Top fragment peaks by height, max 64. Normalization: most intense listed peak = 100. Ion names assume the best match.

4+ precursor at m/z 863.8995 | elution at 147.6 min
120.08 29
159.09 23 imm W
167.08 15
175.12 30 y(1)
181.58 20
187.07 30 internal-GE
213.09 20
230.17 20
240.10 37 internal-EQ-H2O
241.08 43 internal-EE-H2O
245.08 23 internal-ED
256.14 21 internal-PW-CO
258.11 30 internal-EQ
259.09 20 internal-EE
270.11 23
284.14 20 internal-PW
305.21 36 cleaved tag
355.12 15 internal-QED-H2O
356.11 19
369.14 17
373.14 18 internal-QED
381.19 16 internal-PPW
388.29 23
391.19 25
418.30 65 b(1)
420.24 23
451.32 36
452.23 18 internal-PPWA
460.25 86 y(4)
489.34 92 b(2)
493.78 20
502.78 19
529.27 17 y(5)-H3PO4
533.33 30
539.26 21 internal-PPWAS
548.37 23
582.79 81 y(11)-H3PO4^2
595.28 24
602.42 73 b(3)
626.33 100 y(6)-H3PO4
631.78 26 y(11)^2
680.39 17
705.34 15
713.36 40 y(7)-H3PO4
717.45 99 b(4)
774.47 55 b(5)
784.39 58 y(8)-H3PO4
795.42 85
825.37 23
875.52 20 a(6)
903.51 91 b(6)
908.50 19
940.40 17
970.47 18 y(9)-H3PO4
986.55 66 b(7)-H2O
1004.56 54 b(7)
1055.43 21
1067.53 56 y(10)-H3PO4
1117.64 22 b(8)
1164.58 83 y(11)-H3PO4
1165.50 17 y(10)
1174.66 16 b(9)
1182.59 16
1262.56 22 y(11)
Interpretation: [+304.2071]-LALDGETLGEEEQEDEQPPWASPS[+79.9663]PTSR (98%)
Molecular formula: C138[13C]7H224N35[15N]2O58P
Precursor mass error: +1.7 ppm
Matched intensity: 73%
Backbone bonds with an ion: 13 of 27
Precursor neutral mass: 3451.569 Da
Order not fixed by the main ion series: E10-Q17, P19-S24, P25-S27

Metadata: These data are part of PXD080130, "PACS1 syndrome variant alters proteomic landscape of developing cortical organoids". Taxonomy: Homo sapiens. Sample conditions: material: cortical organoids. The enzyme used for digestion was trypsin. Data were collected with HCD fragmentation on Orbitrap Fusion Lumos.